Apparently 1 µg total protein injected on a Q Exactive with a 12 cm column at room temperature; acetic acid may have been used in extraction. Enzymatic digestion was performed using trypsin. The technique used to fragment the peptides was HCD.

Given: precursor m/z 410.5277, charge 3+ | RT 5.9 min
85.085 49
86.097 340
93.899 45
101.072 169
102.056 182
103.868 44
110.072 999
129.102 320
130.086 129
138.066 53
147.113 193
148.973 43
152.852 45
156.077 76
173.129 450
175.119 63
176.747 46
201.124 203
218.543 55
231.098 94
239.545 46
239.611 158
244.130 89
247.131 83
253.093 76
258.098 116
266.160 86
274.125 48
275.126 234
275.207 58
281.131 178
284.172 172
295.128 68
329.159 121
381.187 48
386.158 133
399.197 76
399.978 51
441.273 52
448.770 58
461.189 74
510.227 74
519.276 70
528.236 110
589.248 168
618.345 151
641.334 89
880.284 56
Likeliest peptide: HHEGQLEN[Deamidated]HK, secure, 99%
Modified residues: deamidation on N8; Chemical formula: C51H76N18O18; Theoretical neutral mass: 1228.5585 Da; Precursor mass error: +2.3 ppm; Explained intensity: 61%; Precursor neutral mass: 1228.561 Da; Residues whose order the peaks leave open: E3-G4
Interpreted peaks:
  110.072 imm H
  86.097 imm L/I
  129.102 y1-H2O
  275.126 b2
  147.113 y1
  102.056 imm E
  284.172 y2
  101.072 imm Q
  589.248 b5
  386.158 b3-H2O
  130.086 y1-NH3
  528.236 y4
  231.098 b4(2+)
  266.160 y2-H2O
  247.131 a2
  399.197 y3
  253.093 N[Deamidated]H internal
  461.189 b4
  510.227 y4-H2O
  295.128 b5(2+)
  138.066 b2(2+)
  381.187 y3-H2O